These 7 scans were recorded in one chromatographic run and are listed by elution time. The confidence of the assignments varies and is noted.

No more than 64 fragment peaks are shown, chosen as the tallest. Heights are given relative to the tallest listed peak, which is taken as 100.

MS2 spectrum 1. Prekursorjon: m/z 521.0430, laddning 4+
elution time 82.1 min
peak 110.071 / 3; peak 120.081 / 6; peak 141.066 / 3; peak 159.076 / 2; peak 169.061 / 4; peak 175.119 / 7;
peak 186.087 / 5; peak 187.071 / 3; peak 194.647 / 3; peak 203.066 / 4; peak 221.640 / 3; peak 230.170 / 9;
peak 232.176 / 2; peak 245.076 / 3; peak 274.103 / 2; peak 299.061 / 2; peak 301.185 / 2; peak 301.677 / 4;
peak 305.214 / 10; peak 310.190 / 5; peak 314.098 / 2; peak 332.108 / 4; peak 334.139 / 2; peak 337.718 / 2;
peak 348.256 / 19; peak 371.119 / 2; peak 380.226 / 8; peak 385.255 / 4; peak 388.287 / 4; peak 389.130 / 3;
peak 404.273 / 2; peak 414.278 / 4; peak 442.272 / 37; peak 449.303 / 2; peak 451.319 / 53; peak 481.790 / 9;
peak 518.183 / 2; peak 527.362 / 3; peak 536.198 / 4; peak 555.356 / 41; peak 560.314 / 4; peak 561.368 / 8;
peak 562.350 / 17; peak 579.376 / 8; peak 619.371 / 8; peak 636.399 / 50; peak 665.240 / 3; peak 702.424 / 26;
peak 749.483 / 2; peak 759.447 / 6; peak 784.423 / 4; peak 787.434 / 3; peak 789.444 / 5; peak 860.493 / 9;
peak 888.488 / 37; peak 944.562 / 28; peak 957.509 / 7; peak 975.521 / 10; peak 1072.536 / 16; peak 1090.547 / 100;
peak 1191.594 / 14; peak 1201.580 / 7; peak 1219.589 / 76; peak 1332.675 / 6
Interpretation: [+304.2071]-HIFGESDELIGQK[+304.2071]
Chance of being right: 99%
Not ruled out: none
Elemental formula: C81[13C]14H151N19[15N]4O28
Share of listed intensity explained: 82%
Bond coverage: 12 of 12
Residues the ladder does not order: none
Interpreted peaks: 110.071 -> Imm-H, 120.081 -> Imm-F, 159.076 -> internal GE-CO, 169.061 -> internal GE-H2O, 186.087 -> internal GQ, 187.071 -> internal GE, 203.066 -> internal SD, 221.640 -> b1(2+), 245.076 -> internal DE, 274.103 -> internal GES, 305.214 -> cleaved tag, 310.190 -> y3-NH3(2+), 314.098 -> internal ESD-H2O, 332.108 -> internal ESD, 334.139 -> internal FGE, 380.226 -> b4(2+), 389.130 -> internal GESD, 414.278 -> a1, 442.272 -> b1, 451.319 -> y1, 527.362 -> a2, 555.356 -> b2, 561.368 -> y2-H2O, 562.350 -> y2-NH3, 579.376 -> y2, 619.371 -> y3-NH3, 636.399 -> y3, 702.424 -> b3, 749.483 -> y4, 759.447 -> b4, 860.493 -> a5, 888.488 -> b5, 957.509 -> b6-H2O, 975.521 -> b6, 1072.536 -> b7-H2O, 1090.547 -> b7, 1191.594 -> a8, 1201.580 -> b8-H2O, 1219.589 -> b8, 1332.675 -> b9

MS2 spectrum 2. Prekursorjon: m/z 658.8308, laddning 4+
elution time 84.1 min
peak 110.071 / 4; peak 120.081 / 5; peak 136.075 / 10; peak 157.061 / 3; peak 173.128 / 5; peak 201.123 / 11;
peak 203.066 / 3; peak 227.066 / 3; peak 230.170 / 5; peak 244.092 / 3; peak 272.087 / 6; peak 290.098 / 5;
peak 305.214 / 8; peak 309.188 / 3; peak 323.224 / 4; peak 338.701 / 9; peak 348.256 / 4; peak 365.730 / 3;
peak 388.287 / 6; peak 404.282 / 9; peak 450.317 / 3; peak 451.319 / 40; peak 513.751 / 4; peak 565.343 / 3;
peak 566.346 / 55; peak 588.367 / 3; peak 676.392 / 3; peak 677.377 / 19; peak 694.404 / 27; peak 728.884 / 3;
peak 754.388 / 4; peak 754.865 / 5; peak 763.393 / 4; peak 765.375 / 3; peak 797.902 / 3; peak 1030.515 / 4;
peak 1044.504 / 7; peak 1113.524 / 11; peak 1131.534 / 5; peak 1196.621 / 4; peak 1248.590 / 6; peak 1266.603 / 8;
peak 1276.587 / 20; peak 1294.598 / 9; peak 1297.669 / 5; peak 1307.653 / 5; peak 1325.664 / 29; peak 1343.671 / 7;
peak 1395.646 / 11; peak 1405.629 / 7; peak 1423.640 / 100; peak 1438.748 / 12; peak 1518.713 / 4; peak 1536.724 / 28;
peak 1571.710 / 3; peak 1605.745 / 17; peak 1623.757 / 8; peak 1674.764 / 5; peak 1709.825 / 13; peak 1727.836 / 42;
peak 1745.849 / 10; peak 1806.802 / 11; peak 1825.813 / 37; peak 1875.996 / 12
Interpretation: [+304.2071]-SRS[+79.9663]LSESYELSSDLQDK[+304.2071]
Chance of being right: 90%
Not ruled out: [+304.2071]-S[+79.9663]RSLSESYELSSDLQDK[+304.2071] 5%
Localization is not certain.
Elemental formula: C96[13C]14H181N24[15N]4O43P
Share of listed intensity explained: 79%
Bond coverage: 10 of 16
Organism: Rattus norvegicus
Residues the ladder does not order: S1-E6, S12-D13
Interpreted peaks (top candidate): 136.075 -> Imm-Y, 173.128 -> internal LS-CO, 201.123 -> internal LS, 203.066 -> internal SD, 244.092 -> internal QD, 272.087 -> internal SSD-H2O, 290.098 -> internal SSD, 305.214 -> cleaved tag, 309.188 -> b3-H3PO4(2+), 338.701 -> y3-H2O(2+), 365.730 -> b4-H3PO4(2+), 451.319 -> y1, 513.751 -> b6-H2O(2+), 566.346 -> y2, 676.392 -> y3-H2O, 677.377 -> y3-NH3, 694.404 -> y3, 763.393 -> b11-H3PO4(2+), 1044.504 -> b6, 1113.524 -> b7-H2O, 1131.534 -> b7, 1196.621 -> b8-H3PO4, 1266.603 -> a8, 1276.587 -> b8-H2O, 1294.598 -> b8, 1325.664 -> b9-H3PO4, 1395.646 -> a9, 1405.629 -> b9-H2O, 1423.640 -> b9, 1438.748 -> b10-H3PO4, 1518.713 -> b10-H2O, 1536.724 -> b10, 1605.745 -> b11-H2O, 1623.757 -> b11, 1727.836 -> b13-H3PO4, 1825.813 -> b13

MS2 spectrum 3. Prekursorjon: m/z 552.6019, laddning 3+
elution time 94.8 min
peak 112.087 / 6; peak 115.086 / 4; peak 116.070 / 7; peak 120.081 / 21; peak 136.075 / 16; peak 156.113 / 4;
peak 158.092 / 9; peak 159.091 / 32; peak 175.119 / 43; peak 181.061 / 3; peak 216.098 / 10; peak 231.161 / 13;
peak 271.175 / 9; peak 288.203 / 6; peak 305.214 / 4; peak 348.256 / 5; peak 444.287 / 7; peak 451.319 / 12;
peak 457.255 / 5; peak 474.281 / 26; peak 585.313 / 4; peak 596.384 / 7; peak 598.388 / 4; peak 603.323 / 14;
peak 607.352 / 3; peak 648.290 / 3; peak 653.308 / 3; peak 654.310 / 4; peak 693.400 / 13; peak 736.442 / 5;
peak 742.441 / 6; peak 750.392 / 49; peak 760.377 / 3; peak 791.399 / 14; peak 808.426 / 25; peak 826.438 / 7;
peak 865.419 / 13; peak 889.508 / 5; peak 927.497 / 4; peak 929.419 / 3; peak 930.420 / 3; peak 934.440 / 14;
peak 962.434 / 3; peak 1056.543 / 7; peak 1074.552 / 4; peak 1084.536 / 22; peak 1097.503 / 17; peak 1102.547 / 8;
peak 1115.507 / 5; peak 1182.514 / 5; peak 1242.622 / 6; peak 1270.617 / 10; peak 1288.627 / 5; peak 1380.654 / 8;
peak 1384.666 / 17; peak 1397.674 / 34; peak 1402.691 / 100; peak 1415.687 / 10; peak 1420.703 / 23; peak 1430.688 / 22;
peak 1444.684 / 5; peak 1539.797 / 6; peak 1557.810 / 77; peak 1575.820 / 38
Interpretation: [+304.2071]-RYS[+79.9663]DFEWLR
Chance of being right: 99%
Not ruled out: none
Elemental formula: C67[13C]7H108N17[15N]2O22P
Share of listed intensity explained: 44%
Bond coverage: 7 of 8
Organism: Rattus norvegicus
Residues the ladder does not order: Y2-S3
Interpreted peaks: 112.087 -> Imm-R-NH3, 120.081 -> Imm-F, 136.075 -> Imm-Y, 158.092 -> y1-NH3, 159.091 -> Imm-W, 175.119 -> y1, 231.161 -> b1(2+), 271.175 -> y2-NH3, 288.203 -> y2, 305.214 -> cleaved tag, 457.255 -> y3-NH3, 474.281 -> y3, 585.313 -> y4-H2O, 596.384 -> a2, 603.323 -> y4, 607.352 -> b2-NH3, 693.400 -> b3-H3PO4, 750.392 -> y5, 808.426 -> b4-H3PO4, 865.419 -> y6, 934.440 -> y7-H3PO4, 1084.536 -> b6-H3PO4, 1097.503 -> y8-H3PO4, 1182.514 -> b6, 1270.617 -> b7-H3PO4

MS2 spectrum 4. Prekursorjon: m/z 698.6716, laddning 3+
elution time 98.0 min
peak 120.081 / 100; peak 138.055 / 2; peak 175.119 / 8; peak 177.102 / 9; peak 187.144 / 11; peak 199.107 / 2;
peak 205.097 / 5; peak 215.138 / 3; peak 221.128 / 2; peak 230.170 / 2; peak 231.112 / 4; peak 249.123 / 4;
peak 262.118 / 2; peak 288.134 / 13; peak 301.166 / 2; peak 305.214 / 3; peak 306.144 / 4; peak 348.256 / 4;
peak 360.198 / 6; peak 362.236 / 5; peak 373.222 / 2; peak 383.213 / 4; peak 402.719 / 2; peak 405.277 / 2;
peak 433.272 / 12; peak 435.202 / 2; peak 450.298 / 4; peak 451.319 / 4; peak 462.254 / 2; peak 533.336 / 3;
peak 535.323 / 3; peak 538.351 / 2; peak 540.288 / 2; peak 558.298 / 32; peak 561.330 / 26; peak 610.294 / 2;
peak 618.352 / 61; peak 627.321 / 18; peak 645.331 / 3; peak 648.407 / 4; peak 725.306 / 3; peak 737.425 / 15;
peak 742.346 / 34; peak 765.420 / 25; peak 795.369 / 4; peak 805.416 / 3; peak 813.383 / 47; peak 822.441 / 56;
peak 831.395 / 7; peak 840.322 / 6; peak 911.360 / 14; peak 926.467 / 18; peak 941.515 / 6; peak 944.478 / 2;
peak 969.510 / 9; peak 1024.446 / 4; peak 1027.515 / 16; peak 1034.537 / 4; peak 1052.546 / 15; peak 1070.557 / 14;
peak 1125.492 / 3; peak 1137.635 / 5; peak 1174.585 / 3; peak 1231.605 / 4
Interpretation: [+304.2071]-GAQGFGFTIADS[+79.9663]PTGQR
Chance of being right: 99%
Not ruled out: none
Elemental formula: C82[13C]7H138N23[15N]2O31P
Share of listed intensity explained: 90%
Bond coverage: 13 of 16
Organism: Rattus norvegicus
Residues the ladder does not order: D11-S12, P13-T14, G15-Q16
Interpreted peaks: 120.081 -> Imm-F, 175.119 -> y1, 177.102 -> internal GF-CO, 187.144 -> internal TI-CO, 199.107 -> internal PT, 205.097 -> internal GF, 215.138 -> internal TI, 221.128 -> internal FT-CO, 231.112 -> internal FT-H2O, 249.123 -> internal FT, 262.118 -> internal GFG, 288.134 -> internal GFT-H2O, 305.214 -> cleaved tag, 306.144 -> internal GFT, 360.198 -> y3, 362.236 -> b1, 405.277 -> a2, 433.272 -> b2, 533.336 -> a3, 540.288 -> y5-H2O, 558.298 -> y5, 561.330 -> b3, 618.352 -> b4, 627.321 -> y6-H3PO4, 737.425 -> a5, 742.346 -> y7-H3PO4, 765.420 -> b5, 805.416 -> b6-NH3, 813.383 -> y8-H3PO4, 822.441 -> b6, 840.322 -> y7, 911.360 -> y8, 926.467 -> y9-H3PO4, 941.515 -> a7, 969.510 -> b7, 1024.446 -> y9, 1027.515 -> y10-H3PO4, 1052.546 -> b8-H2O, 1070.557 -> b8, 1125.492 -> y10, 1174.585 -> y11-H3PO4, 1231.605 -> y12-H3PO4

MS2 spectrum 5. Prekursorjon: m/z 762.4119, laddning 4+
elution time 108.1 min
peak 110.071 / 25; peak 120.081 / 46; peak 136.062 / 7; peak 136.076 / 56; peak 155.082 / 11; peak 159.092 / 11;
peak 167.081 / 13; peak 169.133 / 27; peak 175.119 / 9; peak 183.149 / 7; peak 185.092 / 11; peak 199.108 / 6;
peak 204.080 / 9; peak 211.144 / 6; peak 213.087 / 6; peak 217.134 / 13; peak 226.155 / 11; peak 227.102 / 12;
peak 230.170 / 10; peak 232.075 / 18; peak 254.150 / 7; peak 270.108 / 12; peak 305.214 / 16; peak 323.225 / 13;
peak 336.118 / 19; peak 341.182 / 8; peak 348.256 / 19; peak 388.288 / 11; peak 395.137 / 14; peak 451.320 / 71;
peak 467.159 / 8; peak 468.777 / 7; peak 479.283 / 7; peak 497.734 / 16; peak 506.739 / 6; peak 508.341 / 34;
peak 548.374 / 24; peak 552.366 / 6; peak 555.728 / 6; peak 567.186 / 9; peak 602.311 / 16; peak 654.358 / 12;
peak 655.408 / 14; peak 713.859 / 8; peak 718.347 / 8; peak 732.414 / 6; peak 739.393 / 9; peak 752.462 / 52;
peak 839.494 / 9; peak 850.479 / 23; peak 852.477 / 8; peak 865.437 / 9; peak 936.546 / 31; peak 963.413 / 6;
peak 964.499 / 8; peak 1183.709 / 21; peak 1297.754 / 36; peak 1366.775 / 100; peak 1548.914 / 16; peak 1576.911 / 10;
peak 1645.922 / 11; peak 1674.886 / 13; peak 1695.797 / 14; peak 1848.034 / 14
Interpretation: [+304.2071]-TRPGAVSPLNS[+79.9663]PLSTTFPSPFGK[+304.2071]
Chance of being right: 95%
Not ruled out: none
Elemental formula: C123[13C]14H219N30[15N]4O41P
Share of listed intensity explained: 48%
Bond coverage: 9 of 22
Organism: Rattus norvegicus
Residues the ladder does not order: T1-L9, S11-L13, S14-F17
Interpreted peaks: 120.081 -> Imm-F, 155.082 -> internal PG, 167.081 -> internal SP-H2O, 183.149 -> internal PL-CO, 185.092 -> internal SP, 211.144 -> internal PL, 305.214 -> cleaved tag, 451.320 -> y1, 468.777 -> y6(2+), 508.341 -> y2, 655.408 -> y3, 732.414 -> b12-H3PO4(2+), 752.462 -> y4, 839.494 -> y5, 936.546 -> y6, 1183.709 -> b9, 1297.754 -> b10, 1366.775 -> b11-H3PO4, 1576.911 -> b13-H3PO4, 1674.886 -> b13

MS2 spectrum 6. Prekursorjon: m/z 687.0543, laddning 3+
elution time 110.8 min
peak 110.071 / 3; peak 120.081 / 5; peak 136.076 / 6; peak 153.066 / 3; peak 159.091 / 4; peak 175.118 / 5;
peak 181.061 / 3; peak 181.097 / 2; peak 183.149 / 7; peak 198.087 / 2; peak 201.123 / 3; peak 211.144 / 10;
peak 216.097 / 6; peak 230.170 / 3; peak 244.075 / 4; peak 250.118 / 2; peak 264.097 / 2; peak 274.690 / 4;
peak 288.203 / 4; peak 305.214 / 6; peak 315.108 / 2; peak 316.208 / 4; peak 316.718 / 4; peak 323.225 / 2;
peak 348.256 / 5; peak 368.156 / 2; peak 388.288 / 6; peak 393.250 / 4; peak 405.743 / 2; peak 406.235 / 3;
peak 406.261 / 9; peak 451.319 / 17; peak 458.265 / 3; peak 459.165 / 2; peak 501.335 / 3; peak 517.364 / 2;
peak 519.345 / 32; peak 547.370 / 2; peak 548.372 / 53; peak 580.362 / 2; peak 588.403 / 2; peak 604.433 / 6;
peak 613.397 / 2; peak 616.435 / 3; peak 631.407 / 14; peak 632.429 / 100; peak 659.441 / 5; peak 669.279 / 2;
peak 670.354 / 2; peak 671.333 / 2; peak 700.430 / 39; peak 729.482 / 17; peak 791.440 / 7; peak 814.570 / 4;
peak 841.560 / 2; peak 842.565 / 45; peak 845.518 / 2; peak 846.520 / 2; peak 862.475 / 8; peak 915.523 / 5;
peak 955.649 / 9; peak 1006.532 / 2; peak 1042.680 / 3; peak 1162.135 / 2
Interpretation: [+304.2071]-TIIPLISQC[+57.0215]T[+79.9663]PK[+304.2071]
Chance of being right: 99%
Not ruled out: none
Elemental formula: C77[13C]14H158N17[15N]4O27PS
Share of listed intensity explained: 69%
Bond coverage: 9 of 11
Residues the ladder does not order: Q8-T10
Interpreted peaks: 183.149 -> internal IP-CO, 198.087 -> internal SQ-H2O, 201.123 -> internal IS, 211.144 -> internal IP, 216.097 -> internal SQ, 274.690 -> y2(2+), 305.214 -> cleaved tag, 316.208 -> y3-H3PO4(2+), 406.261 -> b1, 451.319 -> y1, 501.335 -> b2-H2O, 519.345 -> b2, 548.372 -> y2, 604.433 -> a3, 631.407 -> y3-H3PO4, 632.429 -> b3, 729.482 -> b4, 791.440 -> y4-H3PO4, 814.570 -> a5, 842.565 -> b5, 955.649 -> b6, 1006.532 -> y6-H3PO4, 1042.680 -> b7

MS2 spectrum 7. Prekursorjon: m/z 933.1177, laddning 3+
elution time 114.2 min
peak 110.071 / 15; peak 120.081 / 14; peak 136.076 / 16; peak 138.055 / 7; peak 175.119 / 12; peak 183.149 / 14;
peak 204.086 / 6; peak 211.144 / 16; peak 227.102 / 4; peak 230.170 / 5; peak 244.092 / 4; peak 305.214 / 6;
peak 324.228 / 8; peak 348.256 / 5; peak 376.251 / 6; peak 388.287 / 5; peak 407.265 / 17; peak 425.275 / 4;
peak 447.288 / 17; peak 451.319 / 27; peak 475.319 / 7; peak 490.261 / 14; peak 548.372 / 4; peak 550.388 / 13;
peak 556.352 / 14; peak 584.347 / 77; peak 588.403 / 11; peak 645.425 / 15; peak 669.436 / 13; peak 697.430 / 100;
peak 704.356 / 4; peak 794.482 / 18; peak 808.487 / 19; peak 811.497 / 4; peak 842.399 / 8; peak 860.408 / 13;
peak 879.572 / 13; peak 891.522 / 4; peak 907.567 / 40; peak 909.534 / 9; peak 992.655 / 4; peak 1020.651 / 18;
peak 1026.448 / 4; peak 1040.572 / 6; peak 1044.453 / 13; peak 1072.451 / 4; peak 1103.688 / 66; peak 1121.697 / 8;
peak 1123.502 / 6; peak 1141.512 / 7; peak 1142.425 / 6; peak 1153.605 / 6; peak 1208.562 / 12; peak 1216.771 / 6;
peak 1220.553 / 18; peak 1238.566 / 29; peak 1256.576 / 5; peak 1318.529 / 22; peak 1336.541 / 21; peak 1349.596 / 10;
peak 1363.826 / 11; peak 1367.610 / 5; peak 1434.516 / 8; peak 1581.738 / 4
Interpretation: [+304.2071]-AAHLPLLTIEPPS[+79.9663]DSS[+79.9663]VDLSDR
Chance of being right: 60%
Not ruled out: [+304.2071]-AAHLPLLTIEPPS[+79.9663]DS[+79.9663]SVDLSDR 40%
Localization is not certain.
Interpreted peaks (top candidate): 110.071 -> Imm-H, 175.119 -> y1, 183.149 -> internal LP-CO, 211.144 -> internal LP, 227.102 -> internal EP, 305.214 -> cleaved tag, 324.228 -> internal LPL, 348.256 -> a1, 376.251 -> b1, 425.275 -> internal PLLT, 447.288 -> b2, 490.261 -> y4, 556.352 -> a3, 584.347 -> b3, 669.436 -> a4, 697.430 -> b4, 704.356 -> y6, 794.482 -> b5, 860.408 -> y8-H3PO4, 879.572 -> a6, 907.567 -> b6, 992.655 -> a7, 1020.651 -> b7, 1103.688 -> b8-H2O, 1121.697 -> b8, 1142.425 -> y10-H3PO4, 1216.771 -> b9-H2O, 1336.541 -> y12-H3PO4, 1363.826 -> b10, 1434.516 -> y12

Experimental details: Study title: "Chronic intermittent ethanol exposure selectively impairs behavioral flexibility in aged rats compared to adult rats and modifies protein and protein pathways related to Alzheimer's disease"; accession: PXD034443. The analysed material came from Rattus norvegicus. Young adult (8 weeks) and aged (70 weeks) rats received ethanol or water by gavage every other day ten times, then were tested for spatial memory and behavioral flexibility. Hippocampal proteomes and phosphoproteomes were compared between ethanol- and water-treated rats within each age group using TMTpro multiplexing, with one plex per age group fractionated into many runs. Recorded for this sample: material: hippocampus; time: aged (70 weeks old at start); extract: phosphopeptide enrichment; tmt mix: ethanol gavage and water gavage rats; fraction: 4. Protein digestion was performed with trypsin. Spectrometer: Q Exactive HF.